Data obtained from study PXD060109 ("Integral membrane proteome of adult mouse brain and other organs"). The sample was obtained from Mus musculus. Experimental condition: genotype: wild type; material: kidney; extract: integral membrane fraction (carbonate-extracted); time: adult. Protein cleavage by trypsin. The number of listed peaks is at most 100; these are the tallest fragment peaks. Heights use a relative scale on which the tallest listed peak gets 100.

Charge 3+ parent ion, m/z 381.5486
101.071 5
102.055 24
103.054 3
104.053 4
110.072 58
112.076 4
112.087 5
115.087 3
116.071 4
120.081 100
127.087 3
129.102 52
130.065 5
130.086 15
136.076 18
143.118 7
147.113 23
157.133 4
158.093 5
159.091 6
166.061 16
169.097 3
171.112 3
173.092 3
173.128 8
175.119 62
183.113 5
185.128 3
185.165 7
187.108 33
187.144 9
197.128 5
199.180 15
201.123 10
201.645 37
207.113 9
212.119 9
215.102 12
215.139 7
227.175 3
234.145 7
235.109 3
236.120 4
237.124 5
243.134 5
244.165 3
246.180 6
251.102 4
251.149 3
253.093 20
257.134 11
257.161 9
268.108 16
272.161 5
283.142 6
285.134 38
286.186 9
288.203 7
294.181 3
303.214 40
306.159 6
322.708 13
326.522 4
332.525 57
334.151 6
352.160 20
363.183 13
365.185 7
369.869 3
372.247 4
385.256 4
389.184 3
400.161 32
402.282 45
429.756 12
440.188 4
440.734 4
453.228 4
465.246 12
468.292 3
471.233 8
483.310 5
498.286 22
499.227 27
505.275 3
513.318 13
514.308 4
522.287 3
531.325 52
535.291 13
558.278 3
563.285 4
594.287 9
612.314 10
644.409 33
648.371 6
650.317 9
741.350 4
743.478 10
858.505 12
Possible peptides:
- FHDVLEVKR (high, 99%)
PTMs: none; Elemental formula: C52H83N15O14; Mass error: -0.4 ppm; Intensity explained: 65%; Bonds covered: 8 of 8; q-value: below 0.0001; From protein: Inward rectifier potassium channel 16 (Kcnj16, Q9Z307); Observed mass: 1141.624 Da; Order taken from the database: none
Fragment assignments: 120.081 imm(F), 175.119 y(1), 110.072 imm(H), 332.525 y(8)^3, 531.325 y(4), 402.282 y(3), 303.214 y(2), 285.134 b(2), 201.645 y(3)^2, 644.409 y(5), 187.108 int. DV-CO, 400.161 b(3), 499.227 b(4), 102.055 imm(E), 498.286 y(8)^2, 253.093 int. HD, 352.160 int. HDV, 322.708 y(5)^2, 513.318 y(4)-H2O, 429.756 y(7)^2, 858.505 y(7), 215.102 int. DV, 465.246 int. HDVL, 612.314 b(5), 743.478 y(6), 286.186 y(2)-NH3, 257.161 y(4)-H2O^2, 471.233 a(4), 215.139 int. LE-CO, 158.093 y(1)-NH3, 112.087 imm(R-NH3), 243.134 int. LE, 385.256 y(3)-NH3, 741.350 b(6)